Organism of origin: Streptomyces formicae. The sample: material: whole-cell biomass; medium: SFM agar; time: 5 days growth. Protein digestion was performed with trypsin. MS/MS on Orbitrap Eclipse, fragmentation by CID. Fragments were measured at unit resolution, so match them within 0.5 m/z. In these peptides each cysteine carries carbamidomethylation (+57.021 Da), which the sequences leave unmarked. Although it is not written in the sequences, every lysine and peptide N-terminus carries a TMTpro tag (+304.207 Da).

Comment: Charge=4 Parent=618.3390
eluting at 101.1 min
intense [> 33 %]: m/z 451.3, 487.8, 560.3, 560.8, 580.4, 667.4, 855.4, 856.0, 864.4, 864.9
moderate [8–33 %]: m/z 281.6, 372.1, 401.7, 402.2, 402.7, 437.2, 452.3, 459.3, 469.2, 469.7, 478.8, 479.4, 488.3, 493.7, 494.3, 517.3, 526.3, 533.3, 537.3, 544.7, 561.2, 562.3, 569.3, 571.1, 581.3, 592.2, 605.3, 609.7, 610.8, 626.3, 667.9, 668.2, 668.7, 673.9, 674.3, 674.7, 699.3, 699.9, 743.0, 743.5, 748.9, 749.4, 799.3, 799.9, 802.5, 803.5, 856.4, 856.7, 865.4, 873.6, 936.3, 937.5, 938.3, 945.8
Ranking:
#1 VLLDGATYLFSNEYEK (prob. 0.99)
Theoretical neutral mass: 2469.3288 Da; Share of listed intensity explained: 39%; Backbone bonds with an ion: 10 of 15; Precursor neutral mass: 2469.327 Da; Residues the ladder does not order: V1-L2, L3-G5, L9-F10, N12-E13
Fragment assignments:
y1	451.3
y1 iso1	452.3
b2	517.3
b8-H2O++	560.3
b8++	569.3
y2	580.4
y2 iso1	581.3
y8++	667.4
b10++	699.3
b11++	743.0
y3	743.5
y9++	748.9
y10++	799.3
b5	802.5
b13++	864.4
b6	873.6